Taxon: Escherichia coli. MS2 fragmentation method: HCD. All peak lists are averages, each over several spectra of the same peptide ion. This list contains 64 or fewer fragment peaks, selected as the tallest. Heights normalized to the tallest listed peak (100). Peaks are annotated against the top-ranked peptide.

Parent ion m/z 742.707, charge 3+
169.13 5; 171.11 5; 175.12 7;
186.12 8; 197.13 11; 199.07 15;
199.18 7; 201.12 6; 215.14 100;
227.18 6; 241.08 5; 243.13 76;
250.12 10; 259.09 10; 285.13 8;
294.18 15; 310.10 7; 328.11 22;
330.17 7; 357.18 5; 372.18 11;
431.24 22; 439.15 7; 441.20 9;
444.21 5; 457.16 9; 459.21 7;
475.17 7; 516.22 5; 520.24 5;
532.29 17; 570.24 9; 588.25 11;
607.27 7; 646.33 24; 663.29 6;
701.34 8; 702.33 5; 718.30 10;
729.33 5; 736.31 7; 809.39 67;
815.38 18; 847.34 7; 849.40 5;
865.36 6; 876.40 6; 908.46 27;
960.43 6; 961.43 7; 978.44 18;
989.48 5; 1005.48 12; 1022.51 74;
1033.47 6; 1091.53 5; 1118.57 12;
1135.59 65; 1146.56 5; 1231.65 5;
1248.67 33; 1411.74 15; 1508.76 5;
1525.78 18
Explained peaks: y2 +FK 294.18, y3 +H 431.24, y4 +T 532.29, y5 +N 646.33, y6 +Y 809.39, y7 +V 908.46, y8 +N 1022.51, y9 +L 1135.59, y10 +L 1248.67, y11 +Y 1411.74, y12 +N 1525.78, b2 +IE 243.13, b3 +E 372.18, b4 +S 459.21, b5 +E 588.25, b6 +I 701.34, b7 +N 815.38, b8 +Y 978.44, b9 +L 1091.53, y8-17 1005.48, y9-17 1118.57, y10-17 1231.65, y12-17 1508.76, b4-18 441.20, b5-18 570.24, b8-18 960.43, a2 215.14, int(LL-28) 199.18, int(LL) 227.18, int(EE-18) 241.08, int(EE) 259.09, int(HF) 285.13, int(SEI) 330.17, int(EIN) 357.18, int(SEIN) 444.21, int(EESE) 475.17, int(YNTH) 516.22, int(EINY) 520.24
Proposed sequence: IEESEINYLLNVYNTHFK
Match confidence: very high
Intensity explained: 79%
From protein: Aerobic glycerol-3-phosphate dehydrogenase (glpD, P13035)
Organism: Escherichia coli